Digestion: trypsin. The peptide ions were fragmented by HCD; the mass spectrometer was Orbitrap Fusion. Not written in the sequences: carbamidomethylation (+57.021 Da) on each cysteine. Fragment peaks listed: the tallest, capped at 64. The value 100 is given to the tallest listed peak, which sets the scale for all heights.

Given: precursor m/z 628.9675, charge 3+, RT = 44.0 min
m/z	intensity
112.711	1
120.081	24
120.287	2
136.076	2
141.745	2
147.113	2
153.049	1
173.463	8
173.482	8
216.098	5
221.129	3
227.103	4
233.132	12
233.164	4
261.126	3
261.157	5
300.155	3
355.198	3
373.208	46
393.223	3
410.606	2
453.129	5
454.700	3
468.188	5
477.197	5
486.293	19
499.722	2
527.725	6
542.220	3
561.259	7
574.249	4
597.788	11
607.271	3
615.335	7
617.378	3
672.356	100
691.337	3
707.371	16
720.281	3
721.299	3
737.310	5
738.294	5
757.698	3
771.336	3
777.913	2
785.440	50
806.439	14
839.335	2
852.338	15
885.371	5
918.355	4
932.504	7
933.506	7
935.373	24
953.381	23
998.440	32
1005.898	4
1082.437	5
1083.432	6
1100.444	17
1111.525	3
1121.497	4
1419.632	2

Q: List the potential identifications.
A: NTDKDYDTFLGELPEK (99%)

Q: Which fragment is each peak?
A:
147.113,y1
373.208,y3
486.293,y4
615.335,y5
672.356,y6
785.440,y7
393.223,y7(2+)
932.504,y8
216.098,b2
574.249,b5
737.310,b6
852.338,b7
953.381,b8
477.197,b8(2+)
1100.444,b9
607.271,b10(2+)
355.198,y3-H2O
720.281,b6-NH3
935.373,b8-H2O
468.188,b8-H2O(2+)
1082.437,b9-H2O
1083.432,b9-NH3
542.220,b9-NH3(2+)
227.103,int(PE)
233.164,int(FL-CO)
261.157,int(FL)
300.155,int(LGE)
120.081,Imm-F
136.076,Imm-Y
933.506,y8 isotope

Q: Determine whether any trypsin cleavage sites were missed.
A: Yes, 1; the enzyme did not cut after K4.

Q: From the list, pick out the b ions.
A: b2, b5, b6, b7, b8, b9 and b10.